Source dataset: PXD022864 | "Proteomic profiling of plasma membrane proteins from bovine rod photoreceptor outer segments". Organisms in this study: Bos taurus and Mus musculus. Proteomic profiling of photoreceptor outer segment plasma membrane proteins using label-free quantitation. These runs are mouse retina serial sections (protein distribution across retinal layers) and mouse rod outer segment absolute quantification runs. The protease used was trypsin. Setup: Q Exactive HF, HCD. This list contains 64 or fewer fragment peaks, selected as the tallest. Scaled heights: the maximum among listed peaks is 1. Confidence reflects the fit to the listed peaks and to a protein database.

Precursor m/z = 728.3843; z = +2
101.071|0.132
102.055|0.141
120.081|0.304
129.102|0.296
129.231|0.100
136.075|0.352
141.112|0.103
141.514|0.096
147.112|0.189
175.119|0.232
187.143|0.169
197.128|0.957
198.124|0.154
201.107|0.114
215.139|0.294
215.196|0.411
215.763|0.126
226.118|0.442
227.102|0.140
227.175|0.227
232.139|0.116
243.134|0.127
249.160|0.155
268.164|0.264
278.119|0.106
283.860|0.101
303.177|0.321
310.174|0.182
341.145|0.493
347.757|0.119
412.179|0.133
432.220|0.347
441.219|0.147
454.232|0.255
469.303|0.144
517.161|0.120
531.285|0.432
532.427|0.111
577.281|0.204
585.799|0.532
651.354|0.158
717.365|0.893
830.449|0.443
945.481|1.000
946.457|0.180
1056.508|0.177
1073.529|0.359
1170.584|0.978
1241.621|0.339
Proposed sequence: ITAPQDLWVEAGR
ID confidence: high
Mods: none
Elemental formula: C65H102N18O20
Theoretical neutral mass: 1454.7518 Da
Explained intensity: 69%
Specificity: one end was not made by the enzyme
Order not fixed by the main ion series: I1-T2
Marked peaks: y1 at 175.119 | y2 at 232.139 | y3 at 303.177 | y4 at 432.220 | y5 at 531.285 | y6 at 717.365 | y7 at 830.449 | y8 at 945.481 | y9 at 1073.529 | y10 at 1170.584 | y10^2 at 585.799 | y11 at 1241.621 | b2 at 215.139 | y9-NH3 at 1056.508 | y10-NH3^2 at 577.281 | b2-H2O at 197.128 | b3-H2O at 268.164 | a2 at 187.143 | internal PQ-CO at 198.124 | internal PQ at 226.118 | internal PQD at 341.145 | internal APQD at 412.179 | immonium Q at 101.071 | immonium E at 102.055